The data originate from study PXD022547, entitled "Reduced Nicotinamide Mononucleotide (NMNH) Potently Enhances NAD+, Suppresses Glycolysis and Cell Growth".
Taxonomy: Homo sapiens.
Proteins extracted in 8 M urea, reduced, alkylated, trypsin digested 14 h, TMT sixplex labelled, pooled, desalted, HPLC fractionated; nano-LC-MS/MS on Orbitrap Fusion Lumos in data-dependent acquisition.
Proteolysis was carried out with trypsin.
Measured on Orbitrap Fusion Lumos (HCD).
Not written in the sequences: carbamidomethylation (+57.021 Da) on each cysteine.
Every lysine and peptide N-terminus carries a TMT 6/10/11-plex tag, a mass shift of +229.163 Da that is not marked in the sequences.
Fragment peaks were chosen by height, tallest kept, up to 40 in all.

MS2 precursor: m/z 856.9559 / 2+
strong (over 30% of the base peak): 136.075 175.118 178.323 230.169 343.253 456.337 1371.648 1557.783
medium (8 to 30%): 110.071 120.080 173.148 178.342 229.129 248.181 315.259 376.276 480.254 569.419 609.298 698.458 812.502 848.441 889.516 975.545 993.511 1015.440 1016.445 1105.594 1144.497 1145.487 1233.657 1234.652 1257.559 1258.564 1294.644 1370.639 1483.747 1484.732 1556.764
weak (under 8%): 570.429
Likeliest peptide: LLLENYEEYAAR (0.99)
Modified residues: only the fixed ones
Molecular formula: C75[13C]4H122N17[15N]O24
Precursor mass error: -0.7 ppm
Explained intensity: 56%
Bonds covered: 8 of 11
Source protein: Ubiquitin-conjugating enzyme E2 S (UBE2S, Q16763)
Measured neutral mass: 1711.897 Da
Annotated peaks:
imm. Y 136.075
y1 175.118
y2-NH3 229.129
cleaved tag 230.169
a1 315.259
b1 343.253
b2 456.337
y4 480.254
b3 569.419
y5 609.298
b4 698.458
b5 812.502
parent-NH3^2 848.441
y8 1015.440
y8 iso1 1016.445
y9 1144.497
b8 1233.657
b8 iso1 1234.652
y10 1257.559
y11 1370.639